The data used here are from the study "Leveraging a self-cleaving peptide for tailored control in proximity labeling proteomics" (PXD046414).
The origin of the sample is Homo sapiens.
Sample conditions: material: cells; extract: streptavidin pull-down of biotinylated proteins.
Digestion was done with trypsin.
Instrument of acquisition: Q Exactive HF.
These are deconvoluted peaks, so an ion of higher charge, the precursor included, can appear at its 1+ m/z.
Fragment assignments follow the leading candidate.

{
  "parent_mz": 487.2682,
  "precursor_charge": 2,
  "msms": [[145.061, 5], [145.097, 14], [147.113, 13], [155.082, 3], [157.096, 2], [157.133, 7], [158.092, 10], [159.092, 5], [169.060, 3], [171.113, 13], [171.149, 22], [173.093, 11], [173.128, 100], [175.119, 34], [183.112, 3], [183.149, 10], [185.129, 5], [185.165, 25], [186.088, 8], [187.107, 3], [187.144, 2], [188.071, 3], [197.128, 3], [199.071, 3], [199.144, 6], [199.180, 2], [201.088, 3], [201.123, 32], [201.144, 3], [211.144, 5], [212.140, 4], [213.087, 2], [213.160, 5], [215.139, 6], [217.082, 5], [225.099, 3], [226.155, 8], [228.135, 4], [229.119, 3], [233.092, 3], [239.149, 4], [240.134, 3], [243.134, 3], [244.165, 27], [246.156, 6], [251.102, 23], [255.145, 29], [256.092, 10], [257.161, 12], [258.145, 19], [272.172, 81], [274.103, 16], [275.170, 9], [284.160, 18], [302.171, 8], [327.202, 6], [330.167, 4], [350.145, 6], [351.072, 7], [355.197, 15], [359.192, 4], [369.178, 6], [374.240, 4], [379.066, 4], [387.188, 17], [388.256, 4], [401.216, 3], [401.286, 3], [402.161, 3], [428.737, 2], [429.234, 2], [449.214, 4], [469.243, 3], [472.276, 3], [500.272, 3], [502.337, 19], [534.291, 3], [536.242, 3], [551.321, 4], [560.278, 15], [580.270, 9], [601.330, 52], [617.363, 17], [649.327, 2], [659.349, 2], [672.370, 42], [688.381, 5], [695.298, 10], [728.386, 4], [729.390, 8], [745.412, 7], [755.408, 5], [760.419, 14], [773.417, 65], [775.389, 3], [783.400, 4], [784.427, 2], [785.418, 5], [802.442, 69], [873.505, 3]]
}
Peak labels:
m/z 175.119: y_1 +R
m/z 272.172: y_2 +P
m/z 401.216: y_3 +E
m/z 601.330: y_5 +LS
m/z 672.370: y_6 +A
m/z 773.417: y_7 +T
m/z 201.123: b_2 +SL
m/z 302.171: b_3 +T
m/z 158.092: y_1-NH3
m/z 255.145: y_2-NH3
m/z 755.408: y_7-H2O
m/z 183.112: b_2-H2O
m/z 284.160: b_3-H2O
m/z 355.197: b_4-H2O
m/z 173.128: a_2
m/z 145.097: internal TA-CO
m/z 155.082: internal TA-H2O
m/z 157.133: internal AL-CO
m/z 173.093: internal TA
m/z 185.129: internal AL
m/z 187.144: internal LT-CO
m/z 197.128: internal LT-H2O
m/z 199.071: internal SE-H2O
m/z 215.139: internal LT
m/z 217.082: internal SE
m/z 330.167: internal LSE
Candidate: SLTALSEPR
Certainty: very strong
PTMs: none
Elemental formula: C41H72N12O15
Theoretical neutral mass: 972.5240 Da
Intensity explained: 49%
Source protein: Retinoic acid-induced protein 1 (RAI1, Q7Z5J4)
Protein positions: 1059-1067
Neutral mass: 972.522 Da